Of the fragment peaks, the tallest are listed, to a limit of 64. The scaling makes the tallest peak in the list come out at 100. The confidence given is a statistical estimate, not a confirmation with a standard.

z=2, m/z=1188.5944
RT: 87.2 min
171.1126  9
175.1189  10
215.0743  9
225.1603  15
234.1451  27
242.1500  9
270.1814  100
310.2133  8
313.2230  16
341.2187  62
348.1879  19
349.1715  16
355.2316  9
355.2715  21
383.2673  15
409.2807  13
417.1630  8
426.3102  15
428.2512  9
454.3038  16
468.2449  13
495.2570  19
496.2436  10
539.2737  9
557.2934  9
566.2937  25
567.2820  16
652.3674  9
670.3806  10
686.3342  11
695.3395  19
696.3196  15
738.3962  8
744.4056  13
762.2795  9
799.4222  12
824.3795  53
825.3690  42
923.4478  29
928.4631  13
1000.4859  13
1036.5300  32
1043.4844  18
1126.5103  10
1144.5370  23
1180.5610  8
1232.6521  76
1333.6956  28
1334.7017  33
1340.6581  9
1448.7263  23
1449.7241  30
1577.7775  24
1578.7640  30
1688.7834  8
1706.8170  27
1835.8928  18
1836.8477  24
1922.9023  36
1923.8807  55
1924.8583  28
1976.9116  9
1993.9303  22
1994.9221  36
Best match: LGVIASEEEDTPVLVEEAFNSK
Confidence: 99%
Modified residues: none
Monoisotopic mass: 2375.1744 Da
Matched intensity: 69%
Protein: fructose-bisphosphatase (FBP, D8LLS2)
Species: Ectocarpus siliculosus
Explained peaks: y2 at 234.1451, y3 at 348.1879, y4 at 495.2570, y5 at 566.2937, y6 at 695.3395, y7 at 824.3795, y8 at 923.4478, y9 at 1036.5300, y11 at 1232.6521, y12 at 1333.6956, y13 at 1448.7263, y14 at 1577.7775, y15 at 1706.8170, y17 at 1922.9023, y18 at 1993.9303, b2 at 171.1126, b3 at 270.1814, b4 at 383.2673, b5 at 454.3038, b7 at 670.3806, b8 at 799.4222, b9 at 928.4631, b10 at 1043.4844, b11 at 1144.5370, b13 at 1340.6581, y15-H2O at 1688.7834, y18-NH3 at 1976.9116, b7-H2O at 652.3674, a4 at 355.2715, a5 at 426.3102, internal PVL at 310.2133, internal GVIA at 341.2187, internal PVLV at 409.2807, internal ASEE at 417.1630, y12 iso1 at 1334.7017, y13 iso1 at 1449.7241, y18 iso1 at 1994.9221

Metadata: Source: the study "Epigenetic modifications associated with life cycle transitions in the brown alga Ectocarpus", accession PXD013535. Sample origin: Ectocarpus siliculosus. Protease: trypsin. The peptide ions were fragmented by HCD; the mass spectrometer was Q Exactive HF-X.